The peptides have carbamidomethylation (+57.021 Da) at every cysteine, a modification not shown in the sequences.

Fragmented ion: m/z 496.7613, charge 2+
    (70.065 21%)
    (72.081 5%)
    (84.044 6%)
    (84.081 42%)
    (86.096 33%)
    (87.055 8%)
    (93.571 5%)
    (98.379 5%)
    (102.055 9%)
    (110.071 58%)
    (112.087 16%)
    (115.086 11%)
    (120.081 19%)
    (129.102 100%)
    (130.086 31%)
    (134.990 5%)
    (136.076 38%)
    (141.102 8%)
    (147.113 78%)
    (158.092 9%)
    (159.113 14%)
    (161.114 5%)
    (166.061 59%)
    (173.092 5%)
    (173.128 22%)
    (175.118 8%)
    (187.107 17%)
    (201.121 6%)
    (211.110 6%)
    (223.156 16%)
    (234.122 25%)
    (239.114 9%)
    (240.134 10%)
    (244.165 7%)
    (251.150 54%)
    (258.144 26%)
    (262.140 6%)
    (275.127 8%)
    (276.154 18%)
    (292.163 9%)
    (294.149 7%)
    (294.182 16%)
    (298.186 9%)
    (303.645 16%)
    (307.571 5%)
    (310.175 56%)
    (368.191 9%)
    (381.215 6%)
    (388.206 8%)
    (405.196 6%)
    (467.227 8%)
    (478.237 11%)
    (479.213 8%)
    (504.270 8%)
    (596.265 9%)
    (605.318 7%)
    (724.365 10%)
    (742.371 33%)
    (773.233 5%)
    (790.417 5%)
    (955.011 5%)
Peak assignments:
ion	m/z
y1 +K	147.113
y2 +E	276.154
y3 +E	405.196
y4 +V	504.270
y5 +T	605.318
y6 +H	742.371
b2 +IH	251.150
b3 +H	388.206
y1-18	129.102
y1-17	130.086
y2-18	258.144
y6-18	724.365
a2	223.156
internal HTVE	467.227
Imm-V	72.081
Imm-E-18	84.044
Imm-K-17	84.081
Imm-L/I	86.096
Imm-E	102.055
Imm-H	110.071
Ranking:
- IHHTVEEK: 99%
Theoretical neutral mass: 991.5087 Da; Explained intensity: 51%; Cleavages seen: 6 of 7; From protein: Apoptotic chromatin condensation inducer in the nucleus (ACIN1, Q9UKV3); Residues: 762-769; Protein's organism: Homo sapiens

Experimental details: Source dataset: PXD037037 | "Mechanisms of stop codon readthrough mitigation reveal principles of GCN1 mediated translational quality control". The study covers Caenorhabditis elegans and Homo sapiens. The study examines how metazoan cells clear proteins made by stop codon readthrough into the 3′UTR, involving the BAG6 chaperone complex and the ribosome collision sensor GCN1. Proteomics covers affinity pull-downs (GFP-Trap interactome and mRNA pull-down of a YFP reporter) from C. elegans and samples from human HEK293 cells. The protease here was trypsin. Instrument = Q Exactive HF; fragmentation = HCD.